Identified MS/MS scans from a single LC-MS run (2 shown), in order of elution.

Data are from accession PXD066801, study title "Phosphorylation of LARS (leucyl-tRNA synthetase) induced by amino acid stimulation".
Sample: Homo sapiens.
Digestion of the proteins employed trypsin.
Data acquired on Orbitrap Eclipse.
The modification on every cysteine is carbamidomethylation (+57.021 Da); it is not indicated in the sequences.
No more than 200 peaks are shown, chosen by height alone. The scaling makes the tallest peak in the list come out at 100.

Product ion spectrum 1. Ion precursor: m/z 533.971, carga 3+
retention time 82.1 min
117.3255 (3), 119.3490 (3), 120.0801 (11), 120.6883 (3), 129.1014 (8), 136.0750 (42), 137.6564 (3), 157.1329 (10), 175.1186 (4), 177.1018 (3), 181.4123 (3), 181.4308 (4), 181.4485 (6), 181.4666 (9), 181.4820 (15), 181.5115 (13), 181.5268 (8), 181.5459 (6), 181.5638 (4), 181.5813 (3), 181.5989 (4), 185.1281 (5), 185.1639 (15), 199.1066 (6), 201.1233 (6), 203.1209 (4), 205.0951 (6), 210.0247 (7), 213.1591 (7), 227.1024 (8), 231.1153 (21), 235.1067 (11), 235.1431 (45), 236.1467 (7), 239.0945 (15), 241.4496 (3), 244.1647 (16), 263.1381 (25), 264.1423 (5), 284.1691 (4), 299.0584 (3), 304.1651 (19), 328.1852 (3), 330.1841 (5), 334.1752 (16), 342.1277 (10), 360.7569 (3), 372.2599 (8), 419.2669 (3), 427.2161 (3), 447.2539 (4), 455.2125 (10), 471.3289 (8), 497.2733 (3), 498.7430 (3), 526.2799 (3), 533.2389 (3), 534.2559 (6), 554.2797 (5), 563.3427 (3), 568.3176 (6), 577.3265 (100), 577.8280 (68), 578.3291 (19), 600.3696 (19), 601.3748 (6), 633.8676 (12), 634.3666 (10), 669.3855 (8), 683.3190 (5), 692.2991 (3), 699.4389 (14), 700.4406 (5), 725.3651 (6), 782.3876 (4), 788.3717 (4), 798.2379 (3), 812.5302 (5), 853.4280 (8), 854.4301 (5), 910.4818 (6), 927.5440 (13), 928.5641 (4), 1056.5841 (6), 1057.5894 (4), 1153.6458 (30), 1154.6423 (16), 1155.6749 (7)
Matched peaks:
244.16 y2 +PK
372.26 y3 +K
471.33 y4 +V
600.37 y5 +E
699.44 y6 +V
812.53 y7 +L
927.54 y8 +D
1056.58 y9 +E
1153.65 y10 +P
577.33 y10++
633.87 y11++ +L
669.39 y12++ +A
263.14 b2 +VY
334.18 b3 +A
447.25 b4 +L
788.37 b7 +PED
129.10 y1-H2O
568.32 y10-H2O++
235.14 a2
419.27 a4
157.13 int(AL-CO)
185.13 int(AL)
185.16 int(LV-CO)
199.11 int(PE-CO)
213.16 int(LV)
227.10 int(PE)
235.11 int(YA)
328.19 int(DLV)
342.13 int(PED)
455.21 int(LPED)
554.28 int(PEDLV)
683.32 int(PEDLVE)
136.08 imm(Y)
236.15 a2 13C
264.14 b2 13C
577.83 y10++ 13C
578.33 y10++ 13C2
601.37 y5 13C
634.37 y11++ 13C
700.44 y6 13C
1057.59 y9 13C
1154.64 y10 13C
Shortlist: {"VYALPEDLVEVKPK": "almost certain, 99%"}
Formula: C75H122N16O22; Species: Homo sapiens; Measured neutral mass: 1598.891 Da

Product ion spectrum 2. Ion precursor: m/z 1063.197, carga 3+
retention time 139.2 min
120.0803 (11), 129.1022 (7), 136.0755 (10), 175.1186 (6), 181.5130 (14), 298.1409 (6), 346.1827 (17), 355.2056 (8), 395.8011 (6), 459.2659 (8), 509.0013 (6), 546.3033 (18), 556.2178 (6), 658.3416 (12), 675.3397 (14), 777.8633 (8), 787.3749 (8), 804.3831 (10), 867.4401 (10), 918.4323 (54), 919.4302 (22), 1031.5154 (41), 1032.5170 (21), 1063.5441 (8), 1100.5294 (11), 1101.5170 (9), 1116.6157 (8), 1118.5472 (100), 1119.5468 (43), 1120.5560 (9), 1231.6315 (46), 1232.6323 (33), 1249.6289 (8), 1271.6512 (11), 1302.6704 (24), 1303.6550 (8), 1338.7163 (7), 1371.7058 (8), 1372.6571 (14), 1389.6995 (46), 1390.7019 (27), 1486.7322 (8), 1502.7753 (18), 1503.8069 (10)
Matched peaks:
175.12 y1 +R
346.18 y3 +GN
459.27 y4 +L
546.30 y5 +S
675.34 y6 +E
804.38 y7 +E
918.43 y8 +N
1031.52 y9 +L
1118.55 y10 +S
1231.63 y11 +L
1302.67 y12 +A
1389.70 y13 +S
1502.78 y14 +L
787.37 y7-NH3
1100.53 y10-H2O
1101.52 y10-NH3
1371.71 y13-H2O
1372.66 y13-NH3
777.86 b14-H2O++
120.08 imm(F)
136.08 imm(Y)
919.43 y8 13C
1032.52 y9 13C
1119.55 y10 13C
1120.56 y10 13C2
1232.63 y11 13C
1390.70 y13 13C
Shortlist: {"LKGFGYAEFEDLDSLLSALSLNEESLGNR": "highly likely, 90%"}
Formula: C141H219N35O49; Species: Homo sapiens; Measured neutral mass: 3186.569 Da